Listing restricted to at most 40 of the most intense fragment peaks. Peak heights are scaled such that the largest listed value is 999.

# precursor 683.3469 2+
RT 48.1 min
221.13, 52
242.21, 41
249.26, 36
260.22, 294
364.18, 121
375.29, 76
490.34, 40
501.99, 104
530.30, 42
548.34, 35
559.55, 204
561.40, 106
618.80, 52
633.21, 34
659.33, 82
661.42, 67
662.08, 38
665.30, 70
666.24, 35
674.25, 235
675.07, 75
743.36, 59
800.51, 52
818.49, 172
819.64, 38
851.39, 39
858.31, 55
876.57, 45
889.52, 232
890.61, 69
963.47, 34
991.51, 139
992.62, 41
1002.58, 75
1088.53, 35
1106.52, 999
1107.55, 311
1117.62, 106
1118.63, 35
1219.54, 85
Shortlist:
1. TFDLAEKADDLK: 99%
Mods: none; Calculated monoisotopic mass: 1364.6824 Da; Share of listed intensity explained: 88%
Annotation:
1106.52 b10
1107.55 b10 isotope
260.22 y2
674.25 precursor-H2O^2+
889.52 y8
559.55 y10^2+
818.49 y7
991.51 b9
364.18 b3
1117.62 y10
561.40 y5
501.99 y9^2+
1219.54 b11
659.33 b6-H2O
375.29 y3
1002.58 y9
890.61 y8 isotope
221.13 a2
800.51 y7-H2O
876.57 b8
530.30 b5-H2O
992.62 b9 isotope
242.21 y2-H2O
490.34 y4
819.64 y7 isotope
249.26 b2
1088.53 b10-H2O
548.34 b5
1118.63 y10 isotope
963.47 a9

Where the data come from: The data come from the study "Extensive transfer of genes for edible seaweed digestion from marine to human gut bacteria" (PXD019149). The sample derives from Bacteroides thetaiotaomicron. Experimental condition: strain: 3731. The protease here was trypsin. Run on LTQ Orbitrap Classic, fragmented with CID. Fragment tolerance: 0.5 m/z.